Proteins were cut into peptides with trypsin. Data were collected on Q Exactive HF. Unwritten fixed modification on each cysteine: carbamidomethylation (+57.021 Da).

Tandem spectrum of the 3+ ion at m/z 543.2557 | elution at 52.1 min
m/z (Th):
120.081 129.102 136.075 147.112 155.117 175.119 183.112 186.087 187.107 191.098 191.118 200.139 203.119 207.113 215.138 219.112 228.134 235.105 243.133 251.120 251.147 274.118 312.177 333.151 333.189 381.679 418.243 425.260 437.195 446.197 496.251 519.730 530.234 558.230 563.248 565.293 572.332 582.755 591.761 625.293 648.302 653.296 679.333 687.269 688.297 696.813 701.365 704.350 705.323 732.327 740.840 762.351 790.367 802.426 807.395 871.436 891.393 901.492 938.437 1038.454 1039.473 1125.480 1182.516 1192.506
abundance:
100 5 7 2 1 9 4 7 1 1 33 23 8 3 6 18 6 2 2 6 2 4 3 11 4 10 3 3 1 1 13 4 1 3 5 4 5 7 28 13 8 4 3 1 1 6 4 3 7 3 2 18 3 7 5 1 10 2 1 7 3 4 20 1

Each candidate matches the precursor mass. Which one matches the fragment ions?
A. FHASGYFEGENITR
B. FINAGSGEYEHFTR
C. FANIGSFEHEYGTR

C. Matched ions (b and y): 3 for A, 8 for B and 18 for C.

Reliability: 99%
Matched peaks:
- y1, 175.119
- y3, 333.189
- y4, 496.251
- y5, 625.293
- y6, 762.351
- y6++, 381.679
- y7, 891.393
- y7++, 446.197
- y8, 1038.454
- y8++, 519.730
- y9++, 563.248
- y10, 1182.516
- y10++, 591.761
- y11++, 648.302
- y12++, 705.323
- y13++, 740.840
- b2, 219.112
- b3, 333.151
- y7-H2O++, 437.195
- y10-H2O++, 582.755
- y12-NH3++, 696.813
- y13-NH3++, 732.327
- a2, 191.118
- internal AN, 186.087
- internal NI-CO, 200.139
- internal SF-CO, 207.113
- internal NI, 228.134
- internal SF, 235.105
- imm(F), 120.081
- imm(Y), 136.075